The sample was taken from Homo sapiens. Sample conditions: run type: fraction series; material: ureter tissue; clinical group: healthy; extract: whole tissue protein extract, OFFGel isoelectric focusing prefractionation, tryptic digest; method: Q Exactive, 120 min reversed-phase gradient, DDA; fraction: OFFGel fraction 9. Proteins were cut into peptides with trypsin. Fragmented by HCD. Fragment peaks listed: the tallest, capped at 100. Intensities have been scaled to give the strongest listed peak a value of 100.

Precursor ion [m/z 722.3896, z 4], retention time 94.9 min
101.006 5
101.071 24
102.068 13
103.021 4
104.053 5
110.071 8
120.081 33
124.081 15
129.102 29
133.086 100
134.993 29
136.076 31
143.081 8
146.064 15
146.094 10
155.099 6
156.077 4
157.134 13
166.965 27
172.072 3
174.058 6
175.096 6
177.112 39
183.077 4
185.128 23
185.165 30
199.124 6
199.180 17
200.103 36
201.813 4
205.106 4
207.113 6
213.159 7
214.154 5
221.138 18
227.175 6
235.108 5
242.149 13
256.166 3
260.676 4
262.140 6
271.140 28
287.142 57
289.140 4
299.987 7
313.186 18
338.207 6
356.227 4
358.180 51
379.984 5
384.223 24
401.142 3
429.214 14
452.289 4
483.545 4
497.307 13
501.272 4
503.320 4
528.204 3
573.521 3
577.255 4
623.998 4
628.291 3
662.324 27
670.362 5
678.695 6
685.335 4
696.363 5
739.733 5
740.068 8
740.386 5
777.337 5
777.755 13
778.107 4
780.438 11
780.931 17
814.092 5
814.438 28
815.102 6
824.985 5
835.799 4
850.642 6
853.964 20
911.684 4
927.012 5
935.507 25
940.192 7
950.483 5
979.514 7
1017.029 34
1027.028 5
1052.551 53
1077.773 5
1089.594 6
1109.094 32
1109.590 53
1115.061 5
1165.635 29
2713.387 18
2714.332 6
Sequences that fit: {"(+42.01)-MIAAQLLAYYFTELKDDQVKKIDK": 0.99}
Modifications: acetylation on the N-terminus
Calculated monoisotopic mass: 2885.5249 Da
Mass error: +1.5 ppm
Explained intensity: 46%
Observed mass: 2885.529 Da
Order not shown by the fragments: T12-K20, K21-I22, D23-K24
Assignments:
m/z 101.071: imm. Q
m/z 104.053: imm. M
m/z 120.081: imm. F
m/z 129.102: y1-H2O
m/z 136.076: imm. Y
m/z 146.064: a1
m/z 174.058: b1
m/z 256.166: IAA internal
m/z 262.140: y2
m/z 271.140: AAQ internal
m/z 287.142: b2
m/z 313.186: AQL internal
m/z 356.227: QVK internal
m/z 358.180: b3
m/z 384.223: IAAQ internal
m/z 429.214: b4
m/z 503.320: y4
m/z 623.998: y15³⁺
m/z 670.362: b6
m/z 739.733: y18³⁺
m/z 740.068: y18³⁺ isotope
m/z 780.438: y13²⁺
m/z 853.964: y14²⁺
m/z 935.507: y15²⁺
m/z 1017.029: y16²⁺
m/z 1052.551: y17²⁺
m/z 1109.094: y18²⁺
m/z 1109.590: y18²⁺ isotope
m/z 1165.635: y19²⁺